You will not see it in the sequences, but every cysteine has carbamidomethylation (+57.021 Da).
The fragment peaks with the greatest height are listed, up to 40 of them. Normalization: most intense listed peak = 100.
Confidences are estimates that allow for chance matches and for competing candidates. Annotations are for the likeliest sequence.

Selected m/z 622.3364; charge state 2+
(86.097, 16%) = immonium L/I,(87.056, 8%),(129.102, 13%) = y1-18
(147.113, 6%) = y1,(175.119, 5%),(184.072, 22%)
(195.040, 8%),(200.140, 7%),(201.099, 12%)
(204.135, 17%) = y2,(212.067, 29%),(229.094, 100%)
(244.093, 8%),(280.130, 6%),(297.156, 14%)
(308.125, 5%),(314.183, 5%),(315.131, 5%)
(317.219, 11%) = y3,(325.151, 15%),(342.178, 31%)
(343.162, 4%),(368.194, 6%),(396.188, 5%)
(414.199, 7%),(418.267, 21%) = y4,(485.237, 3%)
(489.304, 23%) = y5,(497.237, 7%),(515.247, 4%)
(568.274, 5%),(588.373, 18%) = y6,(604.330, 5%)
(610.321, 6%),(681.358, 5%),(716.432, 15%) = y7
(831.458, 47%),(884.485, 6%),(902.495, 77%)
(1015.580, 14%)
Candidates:
1. [Acetyl]-N[Deamidated]IAWQVATLGK (95%)
Chemical formula: C57H90N14O17
Calculated mass: 1242.6608 Da
Explained intensity: 22%
Neutral mass: 1242.658 Da
Stretches of unproven order: N1-W4

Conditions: The origin of the sample is Borreliella burgdorferi. Sample details: run type: fraction series; strain: B31-5A4; extract: total proteome, high pH reversed-phase fractionation; fraction: fraction 11.